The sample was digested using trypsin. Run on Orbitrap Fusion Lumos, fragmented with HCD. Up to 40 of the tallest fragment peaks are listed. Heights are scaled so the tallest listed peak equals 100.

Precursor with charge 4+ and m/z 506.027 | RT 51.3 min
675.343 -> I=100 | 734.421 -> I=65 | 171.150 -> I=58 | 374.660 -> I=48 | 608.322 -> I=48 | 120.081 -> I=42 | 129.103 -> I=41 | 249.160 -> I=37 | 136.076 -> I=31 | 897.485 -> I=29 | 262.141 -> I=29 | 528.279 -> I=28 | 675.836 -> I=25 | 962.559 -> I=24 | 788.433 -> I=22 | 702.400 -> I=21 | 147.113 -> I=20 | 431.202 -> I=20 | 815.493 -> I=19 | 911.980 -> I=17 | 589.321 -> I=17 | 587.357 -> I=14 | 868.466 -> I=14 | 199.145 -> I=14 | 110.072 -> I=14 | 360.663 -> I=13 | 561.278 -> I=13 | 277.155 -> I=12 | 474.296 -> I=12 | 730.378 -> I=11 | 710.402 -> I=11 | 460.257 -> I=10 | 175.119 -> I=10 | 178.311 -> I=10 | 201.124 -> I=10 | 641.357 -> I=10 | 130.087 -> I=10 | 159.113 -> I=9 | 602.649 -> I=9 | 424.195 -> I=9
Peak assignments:
y1 +K: 147.113
y2 +D: 262.141
y4 +LV: 474.296
y5 +D: 589.321
y6 +L: 702.400
y7 +L: 815.493
y8 +F: 962.559
y15²⁺: 868.466
y16²⁺ +S: 911.980
y16³⁺: 608.322
b2 +VV: 199.145
y1-H2O: 129.103
y1-NH3: 130.087
a2: 171.150
imm(H): 110.072
imm(F): 120.081
ID: VVSGGTHNH[+57.0215]LFLLDLVDK
P(correct): 35%
Runners-up: VVSGGTH[+57.0215]NHLFLLDLVDK [35%]; something unlisted [30%]
These differ only in where the modification sits.
Measured neutral mass: 2020.079 Da